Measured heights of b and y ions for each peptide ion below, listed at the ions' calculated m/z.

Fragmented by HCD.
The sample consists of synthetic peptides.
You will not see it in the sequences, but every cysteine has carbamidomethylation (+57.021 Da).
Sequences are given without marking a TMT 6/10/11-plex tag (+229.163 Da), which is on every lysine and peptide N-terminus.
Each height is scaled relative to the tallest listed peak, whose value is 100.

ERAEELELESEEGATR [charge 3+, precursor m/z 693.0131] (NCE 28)
175.1190:23 <y1>
258.1606:5 <b2^2+>
358.2004:26 <b4^2+>
404.2252:39 <y4>
422.7217:38 <b5^2+>
479.2638:17 <b6^2+>
533.2678:28 <y5>
543.7851:83 <b7^2+>
600.3271:47 <b8^2+>
662.3104:12 <y6>
664.8484:100 <b9^2+>
708.3644:17 <b10^2+>
749.3424:48 <y7>
772.8857:31 <b11^2+>
837.4070:41 <b12^2+>
865.9177:12 <b13^2+>
878.3850:26 <y8>
901.4363:15 <b14^2+>
951.9601:7 <b15^2+>
991.4691:17 <y9>
1086.5629:9 <b7>
1233.5957:8 <y11>
1362.6383:5 <y12>

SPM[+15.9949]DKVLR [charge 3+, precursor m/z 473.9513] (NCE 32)
175.1190:78 <y1>
288.2030:5 <y2>
317.2022:24 <b1>
372.7683:100 <y4^2+>
387.2714:3 <y3>
430.2818:9 <y5^2+>
517.2913:24 <b5^2+>
552.3259:16 <y7^2+>
566.8254:39 <b6^2+>
623.3675:39 <b7^2+>
676.3173:15 <b4>

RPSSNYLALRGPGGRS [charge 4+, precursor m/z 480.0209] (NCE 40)
106.0499:8 <y1>
193.6393:10 <b1^2+>
237.1270:15 <y5^2+>
265.6377:5 <y6^2+>
285.6817:2 <b3^2+>
319.1725:2 <y3>
329.1977:2 <b4^2+>
376.1939:22 <y4>
386.2192:73 <b5^2+>
386.2713:5 <b1>
400.2303:12 <y8^2+>
435.7488:75 <y9^2+>
463.2718:30 <b10^3+>
467.7508:100 <b6^2+>
473.2467:27 <y5>
482.2789:12 <b11^3+>
492.2909:52 <y10^2+>
514.6298:2 <b12^3+>
524.2928:83 <b7^2+>
530.2681:70 <y6>
533.6370:5 <b13^3+>
552.6442:10 <b14^3+>
559.8114:95 <b8^2+>
573.8226:30 <y11^2+>
616.3535:15 <b9^2+>
630.8440:22 <y12^2+>
674.3600:15 <y13^2+>
717.8760:8 <y14^2+>
766.4024:18 <y15^2+>
771.4311:8 <b5>
906.5131:5 <b15^2+>
934.4944:10 <b6>
1047.5785:5 <b7>
1118.6156:5 <b8>

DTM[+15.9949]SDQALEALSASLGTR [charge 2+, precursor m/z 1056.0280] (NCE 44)
175.1190:66 <y1>
276.1666:9 <y2>
333.1881:15 <y3>
345.1971:100 <b1>
446.2448:38 <b2>
533.3042:15 <y5>
593.2802:7 <b3>
604.3413:17 <y6>
691.3734:13 <y7>
716.3755:14 <y14^2+>
795.3392:8 <b5>
804.4574:11 <y8>
875.4945:38 <y9>
923.3978:7 <b6>
994.4349:10 <b7>
1004.5371:12 <y10>
1117.6212:8 <y11>
1188.6583:12 <y12>
1316.7168:31 <y13>
1431.7438:7 <y14>
1518.7759:6 <y15>

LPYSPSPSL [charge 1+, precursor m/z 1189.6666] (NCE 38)
219.1339:8 <y2>
316.1867:69 <y3>
343.2543:100 <b1>
403.2187:11 <y4>
440.3070:15 <b2>
500.2715:12 <y5>
587.3035:6 <y6>
603.3704:22 <b3>
690.4024:18 <b4>
847.4196:3 <y8>
874.4872:4 <b6>

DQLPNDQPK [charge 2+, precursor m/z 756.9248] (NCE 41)
345.1971:53 <b1>
376.2757:21 <y1>
473.2557:100 <b2>
473.3285:82 <y2>
586.3398:55 <b3>
601.3871:23 <y3>
683.3926:3 <b4>
716.4140:7 <y4>
797.4355:5 <b5>
830.4570:6 <y5>
912.4624:42 <b6>
927.5097:40 <y6>
1040.5210:12 <b7>
1168.6523:2 <y8>

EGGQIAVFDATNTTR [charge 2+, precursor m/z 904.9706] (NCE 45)
175.1190:54 <y1>
276.1666:17 <y2>
359.2128:39 <b1>
377.2143:7 <y3>
416.2343:20 <b2>
473.2557:35 <b3>
548.2751:1 <y10^2+>
592.3049:4 <y5>
601.3143:100 <b4>
663.3420:37 <y6>
714.3984:34 <b5>
778.3690:2 <y7>
785.4355:34 <b6>
884.5039:7 <b7>
925.4374:2 <y8>
1095.5430:2 <y10>
1146.5992:3 <b9>

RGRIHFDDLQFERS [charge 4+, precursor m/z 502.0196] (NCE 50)
106.0499:8 <y1>
193.6393:4 <b1^2+>
262.1510:69 <y2>
283.8505:26 <b5^3+>
300.2006:24 <b3^2+>
332.8733:16 <b6^3+>
356.7426:20 <b4^2+>
371.2156:99 <b7^3+>
386.2713:16 <b1>
391.1936:59 <y3>
409.5579:54 <b8^3+>
425.2721:53 <b5^2+>
443.2928:11 <b2>
498.8063:19 <b6^2+>
538.2620:100 <y4>
556.3198:78 <b7^2+>
613.8333:50 <b8^2+>
666.3206:28 <y5>